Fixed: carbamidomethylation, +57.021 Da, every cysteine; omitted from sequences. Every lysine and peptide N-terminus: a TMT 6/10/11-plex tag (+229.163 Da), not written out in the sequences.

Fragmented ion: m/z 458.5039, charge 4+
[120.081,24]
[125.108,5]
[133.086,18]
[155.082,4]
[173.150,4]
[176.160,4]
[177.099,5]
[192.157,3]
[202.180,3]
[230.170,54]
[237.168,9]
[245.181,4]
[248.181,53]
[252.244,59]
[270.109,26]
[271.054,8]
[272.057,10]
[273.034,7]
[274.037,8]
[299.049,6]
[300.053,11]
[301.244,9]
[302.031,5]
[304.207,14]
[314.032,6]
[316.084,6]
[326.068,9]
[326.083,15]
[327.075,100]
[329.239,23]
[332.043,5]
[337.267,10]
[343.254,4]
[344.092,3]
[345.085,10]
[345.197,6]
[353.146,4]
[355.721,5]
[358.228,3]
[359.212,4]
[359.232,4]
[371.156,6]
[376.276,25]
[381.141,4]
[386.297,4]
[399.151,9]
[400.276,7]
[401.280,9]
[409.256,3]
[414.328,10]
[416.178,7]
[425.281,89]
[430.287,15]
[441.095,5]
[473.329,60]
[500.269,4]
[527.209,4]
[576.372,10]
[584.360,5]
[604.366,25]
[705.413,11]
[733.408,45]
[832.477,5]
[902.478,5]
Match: VAGFEVPGDEQPK (0.99)
Calculated mass: 1829.9929 Da
Precursor error: -3.5 ppm
Share of listed intensity explained: 39%
Cleavages seen: 8 of 12
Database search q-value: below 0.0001
Taxon: Synechococcus elongatus
Observed mass: 1829.986 Da
Residues whose order the peaks leave open: G3-F4, G8-Q11
Explained peaks:
120.081,Imm-F
230.170,cleaved tag
237.168,y2^2
270.109,internal PGD
301.244,a1
329.239,b1
376.276,y1
399.151,internal PGDE
400.276,b2
473.329,y2
500.269,y7^2
527.209,internal PGDEQ
576.372,a4
584.360,y3-17
604.366,b4
705.413,a5
733.408,b5
832.477,b6
902.478,y6

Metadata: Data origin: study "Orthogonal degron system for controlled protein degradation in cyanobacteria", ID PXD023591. Biological source: Synechococcus elongatus PCC 7942 = FACHB-805. Experimental condition: strain: PCC 7942; method: TMT labelling, nanoLC-MS/MS Q Exactive HF-X, HCD DDA; mixed conditions: uninduced, 2 h induced, 4 h induced degron system (3 replicates each). Digestion protease: trypsin.